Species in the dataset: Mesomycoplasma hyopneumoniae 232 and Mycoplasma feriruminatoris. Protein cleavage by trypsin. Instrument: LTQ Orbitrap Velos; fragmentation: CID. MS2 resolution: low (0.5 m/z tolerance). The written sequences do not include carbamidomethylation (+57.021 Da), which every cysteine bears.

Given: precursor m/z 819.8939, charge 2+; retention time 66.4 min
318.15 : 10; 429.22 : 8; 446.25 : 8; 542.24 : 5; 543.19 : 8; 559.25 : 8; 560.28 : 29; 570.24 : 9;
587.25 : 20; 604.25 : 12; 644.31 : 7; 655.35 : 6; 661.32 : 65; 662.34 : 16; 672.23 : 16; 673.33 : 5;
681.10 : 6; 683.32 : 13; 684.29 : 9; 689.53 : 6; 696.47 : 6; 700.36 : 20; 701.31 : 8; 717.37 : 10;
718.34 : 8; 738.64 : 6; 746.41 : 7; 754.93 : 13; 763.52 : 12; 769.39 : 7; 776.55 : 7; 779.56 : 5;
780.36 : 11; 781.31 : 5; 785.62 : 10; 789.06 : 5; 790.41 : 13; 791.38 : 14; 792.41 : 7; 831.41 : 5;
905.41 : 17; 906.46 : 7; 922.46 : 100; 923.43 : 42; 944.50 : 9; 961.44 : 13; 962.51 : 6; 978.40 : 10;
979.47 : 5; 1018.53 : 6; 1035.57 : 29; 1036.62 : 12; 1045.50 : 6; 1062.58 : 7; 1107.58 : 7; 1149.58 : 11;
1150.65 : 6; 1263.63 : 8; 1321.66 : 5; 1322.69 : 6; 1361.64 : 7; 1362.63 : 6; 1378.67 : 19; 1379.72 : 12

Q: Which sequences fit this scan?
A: IFDNNLNFTNQGNK (0.99)

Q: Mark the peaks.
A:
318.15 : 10 y3; 429.22 : 8 y4-NH3; 446.25 : 8 y4; 542.24 : 5 y5-H2O; 543.19 : 8 y5-NH3; 559.25 : 8 none; 560.28 : 29 y5; 570.24 : 9 none;
587.25 : 20 b5-NH3; 604.25 : 12 b5; 644.31 : 7 y6-NH3; 655.35 : 6 none; 661.32 : 65 y6; 662.34 : 16 y6 M+1; 672.23 : 16 none; 673.33 : 5 none;
681.10 : 6 none; 683.32 : 13 none; 684.29 : 9 none; 689.53 : 6 none; 696.47 : 6 none; 700.36 : 20 b6-NH3; 701.31 : 8 b6-NH3 M+1; 717.37 : 10 b6;
718.34 : 8 none; 738.64 : 6 none; 746.41 : 7 none; 754.93 : 13 none; 763.52 : 12 y13²⁺; 769.39 : 7 none; 776.55 : 7 none; 779.56 : 5 none;
780.36 : 11 none; 781.31 : 5 none; 785.62 : 10 none; 789.06 : 5 none; 790.41 : 13 y7-H2O; 791.38 : 14 y7-NH3; 792.41 : 7 y7-NH3 M+1; 831.41 : 5 b7;
905.41 : 17 y8-NH3; 906.46 : 7 y8-NH3 M+1; 922.46 : 100 y8; 923.43 : 42 y8 M+1; 944.50 : 9 none; 961.44 : 13 b8-NH3; 962.51 : 6 b8-NH3 M+1; 978.40 : 10 b8;
979.47 : 5 b8 M+1; 1018.53 : 6 y9-NH3; 1035.57 : 29 y9; 1036.62 : 12 y9 M+1; 1045.50 : 6 none; 1062.58 : 7 b9-NH3; 1107.58 : 7 none; 1149.58 : 11 y10;
1150.65 : 6 y10 M+1; 1263.63 : 8 y11; 1321.66 : 5 b11; 1322.69 : 6 none; 1361.64 : 7 none; 1362.63 : 6 none; 1378.67 : 19 y12 or b12; 1379.72 : 12 none

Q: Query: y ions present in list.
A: y3, y4, y5, y6, y8, y9, y10, y11 and y13.